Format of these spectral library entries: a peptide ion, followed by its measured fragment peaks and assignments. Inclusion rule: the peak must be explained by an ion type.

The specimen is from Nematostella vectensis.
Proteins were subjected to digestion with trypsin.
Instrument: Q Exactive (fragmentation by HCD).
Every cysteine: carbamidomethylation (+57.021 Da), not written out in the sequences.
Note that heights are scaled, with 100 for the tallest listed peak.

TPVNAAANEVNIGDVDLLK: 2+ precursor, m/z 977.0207
147.113,34 "y1"
169.133,15 "internal PV-28"
171.113,34 "a2"
186.088,29 "internal NA"
197.129,25 "internal PV"
199.108,43 "b2"
228.132,15 "internal NI"
257.123,18 "internal NAA"
260.196,30 "y2"
280.166,38 "b3-18"
298.176,43 "b3"
311.171,43 "internal PVN"
373.280,29 "y3"
382.209,33 "internal PVNA"
412.221,49 "b4"
453.243,17 "internal PVNAA"
465.247,28 "b5-18"
466.230,21 "b5-17"
483.257,54 "b5"
488.307,34 "y4"
536.281,25 "b6-18"
537.267,18 "b6-17"
554.294,44 "b6"
587.379,44 "y5"
607.315,19 "b7-18"
625.333,24 "b7"
759.424,83 "y7"
868.414,22 "b9"
872.505,27 "y8"
968.015,23 "p-18^2"
968.497,44 "p-17^2"
986.552,59 "y9"
1081.513,18 "b11"
1085.620,49 "y10"
1214.666,34 "y11"
1328.703,78 "y12"
1399.744,100 "y13"
1470.784,70 "y14"
1541.817,33 "y15"
1655.863,38 "y16"
1754.908,13 "y17"
Probability correct: 0.99

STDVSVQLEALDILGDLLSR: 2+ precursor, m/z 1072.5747
187.108,25 "internal VS"
227.175,11 "internal IL"
286.105,23 "b3-18"
304.114,63 "b3"
375.237,20 "y3"
403.183,16 "b4"
472.202,28 "b5-18"
488.319,42 "y4"
490.217,18 "b5"
589.281,15 "b6"
660.366,80 "y6"
773.451,28 "y7"
886.549,25 "y8"
1001.558,53 "y9"
1114.646,52 "y10"
1185.687,100 "y11"
1314.716,94 "y12"
1427.805,79 "y13"
1428.802,82 "y13 iso1"
1538.852,27 "y14-17"
1555.866,79 "y14"
1741.960,26 "y16"
Probability correct: 0.99

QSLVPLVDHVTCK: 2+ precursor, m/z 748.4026
110.071,7 "Imm-H"
129.102,20 "y1-18"
133.043,7 "Imm-C(cam)"
147.113,7 "y1"
188.103,6 "a2"
198.087,12 "b2-18"
199.071,5 "b2-17"
201.124,6 "internal SL"
216.098,36 "b2"
301.187,11 "a3"
307.143,5 "y2"
311.171,40 "b3-18"
312.151,9 "b3-17"
329.182,59 "b3"
352.161,4 "internal VDH"
400.256,8 "a4"
408.191,9 "y3"
410.239,22 "b4-18"
411.225,6 "b4-17"
428.250,13 "b4"
507.261,4 "y4"
534.779,27 "y9^2"
562.297,9 "internal PLVDH"
644.317,18 "y5"
661.365,19 "internal PLVDHV"
739.393,9 "p-18^2"
739.895,10 "p-18^2 iso1"
759.339,10 "y6"
858.412,7 "y7"
971.498,6 "y8"
1050.541,9 "y9-18"
1068.550,100 "y9"
1167.621,10 "y10"
Probability correct: 0.99

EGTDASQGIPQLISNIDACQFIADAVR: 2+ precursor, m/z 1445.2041
216.098,1 "internal SQ"
226.119,4 "internal PQ"
274.185,2 "y2"
299.173,1 "internal QGI"
339.201,4 "internal IPQ"
345.224,10 "y3"
385.134,5 "b4-18"
452.287,4 "internal IPQL"
456.173,6 "b5-18"
460.254,5 "y4"
474.185,2 "b5"
531.287,12 "y5"
543.203,6 "b6-18"
644.372,6 "y6"
671.265,4 "b7-18"
689.274,3 "b7"
728.283,23 "b8-18"
746.292,9 "b8"
791.446,5 "y7"
831.386,8 "a9"
841.367,24 "b9-18"
842.360,6 "b9-17"
859.378,20 "b9"
919.499,3 "y8"
1016.020,11 "y18^2"
1079.525,6 "y9"
1150.568,17 "y10"
1179.568,2 "b12-18"
1197.576,3 "b12"
1265.593,15 "y11"
1310.656,3 "b13"
1378.676,6 "y12"
1492.713,6 "y13"
1579.751,32 "y14"
1692.839,15 "y15"
1805.901,6 "y16"
2013.018,2 "y18-18"
2014.016,6 "y18-17"
2031.039,100 "y18"
2144.138,2 "y19"
Probability correct: 0.99

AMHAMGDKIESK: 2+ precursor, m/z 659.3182
104.053,40 "Imm-M"
110.072,71 "Imm-H"
129.102,43 "y1-18"
130.086,6 "y1-17"
147.113,15 "y1"
175.090,12 "a2"
209.103,29 "internal HA"
216.134,5 "y2-18"
234.145,52 "y2"
322.134,26 "b3-18"
340.143,78 "b3"
345.176,19 "y3-18"
363.185,7 "y3"
411.180,42 "b4"
476.271,13 "y4"
542.219,6 "b5"
549.274,18 "y10-18^2"
558.279,100 "y10^2"
604.366,14 "y5"
623.794,6 "y11^2"
650.308,12 "p-18^2"
650.810,28 "p-17^2"
714.271,7 "b7"
776.417,25 "y7"
842.369,5 "b8"
907.454,47 "y8"
961.457,20 "y9-17"
978.488,43 "y9"
1084.486,20 "b10"
Probability correct: 0.99

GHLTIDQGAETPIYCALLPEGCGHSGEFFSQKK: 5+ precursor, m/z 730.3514
308.172,4 "b3"
345.159,7 "internal CAL"
374.208,6 "internal PIY"
395.139,4 "internal YCA"
409.220,4 "b4"
411.708,7 "b8^2"
504.296,4 "b5-18"
508.222,4 "internal IYCA"
553.266,4 "b11-18^2"
562.273,5 "b11^2"
565.592,28 "y15^3"
605.273,6 "internal PIYCA"
637.331,9 "b6"
718.359,11 "internal PIYCAL"
734.835,15 "y13^2"
765.392,6 "b7"
799.353,7 "y14^2"
819.882,4 "b15-18^2"
822.409,13 "b8"
838.877,8 "y15-18^2"
842.403,12 "y22^3"
847.882,100 "y15^2"
855.404,6 "b16-18^2"
876.418,8 "b9-17"
893.447,9 "b9"
904.421,17 "y16^2"
960.970,6 "y17^2"
970.497,4 "y8"
996.488,6 "y18^2"
1022.490,11 "b10"
1057.527,6 "y9"
1076.500,8 "y19^2"
1123.536,7 "b11"
1158.031,10 "y20^2"
1694.769,4 "y15"
Probability correct: 0.99